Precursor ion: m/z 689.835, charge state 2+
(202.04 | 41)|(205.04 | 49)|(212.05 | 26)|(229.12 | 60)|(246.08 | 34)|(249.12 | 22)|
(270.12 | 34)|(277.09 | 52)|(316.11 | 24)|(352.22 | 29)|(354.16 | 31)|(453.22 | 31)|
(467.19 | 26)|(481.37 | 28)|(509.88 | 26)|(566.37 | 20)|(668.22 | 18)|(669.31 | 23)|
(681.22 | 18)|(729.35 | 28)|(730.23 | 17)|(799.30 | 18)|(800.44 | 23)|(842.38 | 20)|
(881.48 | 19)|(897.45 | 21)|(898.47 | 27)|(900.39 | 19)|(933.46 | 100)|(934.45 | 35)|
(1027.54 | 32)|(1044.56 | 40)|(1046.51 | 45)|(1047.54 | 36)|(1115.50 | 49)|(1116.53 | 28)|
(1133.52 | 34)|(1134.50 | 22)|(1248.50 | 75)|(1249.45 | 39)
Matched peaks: 246.08 [y2]; 799.30 [y7]; 898.47 [y8]; 1027.54 [y9]; 205.04 [b2]; 352.22 [b3]; 481.37 [b4]; 933.46 [b8]; 467.19 [b8^2+]; 1046.51 [b9]; 1133.52 [b10]; 229.12 [y2-NH3]; 316.11 [y3-NH3]; 881.48 [y8-NH3]; 800.44 [b7-H2O]; 1115.50 [b10-H2O]; 453.22 [a4]; 934.45 [b8 M+1]; 1047.54 [b9 M+1]; 1116.53 [b10-H2O M+1]; 1134.50 [b10 M+1]
Proposed peptide: GFFEVTHDISNL
Probability: 99%
Other candidates: none close
Formula: C63H91N15O20; Calculated monoisotopic mass: 1377.6565 Da; Measured neutral mass: 1377.655 Da; Residues whose order the peaks leave open: G1-F2, T6-D8, N11-L12

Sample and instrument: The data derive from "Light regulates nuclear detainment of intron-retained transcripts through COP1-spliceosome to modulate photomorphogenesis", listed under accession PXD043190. Source species: Arabidopsis thaliana. Sample details: genotype: DCS6 overexpression (YFP tag); treatment: immunoprecipitation bait DCS6 (YFP tag). Proteins were digested with trypsin. Run on Orbitrap Fusion, fragmented with HCD. Fragment m/z values are accurate only to about 0.5.